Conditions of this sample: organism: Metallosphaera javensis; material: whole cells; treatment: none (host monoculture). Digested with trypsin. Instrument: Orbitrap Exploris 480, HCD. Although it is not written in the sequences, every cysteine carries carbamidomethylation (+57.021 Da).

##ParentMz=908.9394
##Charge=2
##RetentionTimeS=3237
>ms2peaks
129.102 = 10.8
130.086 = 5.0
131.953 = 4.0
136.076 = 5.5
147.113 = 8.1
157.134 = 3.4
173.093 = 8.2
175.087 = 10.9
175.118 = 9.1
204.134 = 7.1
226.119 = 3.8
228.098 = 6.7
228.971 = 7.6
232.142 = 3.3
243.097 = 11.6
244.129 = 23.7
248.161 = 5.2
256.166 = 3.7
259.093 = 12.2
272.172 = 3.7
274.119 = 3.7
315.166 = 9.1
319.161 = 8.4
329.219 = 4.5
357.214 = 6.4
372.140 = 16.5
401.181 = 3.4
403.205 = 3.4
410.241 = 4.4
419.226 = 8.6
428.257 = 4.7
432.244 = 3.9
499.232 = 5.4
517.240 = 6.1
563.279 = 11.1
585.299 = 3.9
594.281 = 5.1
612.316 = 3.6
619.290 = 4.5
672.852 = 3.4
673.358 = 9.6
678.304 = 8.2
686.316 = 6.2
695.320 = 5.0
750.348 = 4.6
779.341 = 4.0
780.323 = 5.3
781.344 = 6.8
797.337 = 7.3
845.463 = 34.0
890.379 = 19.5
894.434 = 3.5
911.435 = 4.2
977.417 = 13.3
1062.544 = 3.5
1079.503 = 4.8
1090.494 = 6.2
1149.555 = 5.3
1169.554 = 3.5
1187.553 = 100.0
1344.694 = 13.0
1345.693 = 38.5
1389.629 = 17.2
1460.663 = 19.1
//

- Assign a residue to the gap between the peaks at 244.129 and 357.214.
  That is a gap of 113.085, so it matches leucine or isoleucine (L/I) (residue mass 113.084).

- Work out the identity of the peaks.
  b2 173.093
y1 175.118
b3-H2O 226.119
b3 244.129
int AAI 256.166
int AW[+15.9949] 274.119
a4 329.219
b4 357.214
b5-H2O 410.241
y5 563.279
y11++ 594.281
b6-H2O 612.316
y6 678.304
y12-H2O++ 686.316
y12++ 695.320
y8 890.379
y9 977.417
y10 1090.494
y11-H2O 1169.554
y11 1187.553
y12 1389.629
y13 1460.663

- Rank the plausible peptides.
  * TAAIAW[+15.9949]PLSPDDATSER	high, 90%

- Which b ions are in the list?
  b2, b3 and b4.

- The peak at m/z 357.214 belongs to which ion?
  It is b4 at m/z 357.214: the first 4 residues (TAAI), charge 1+.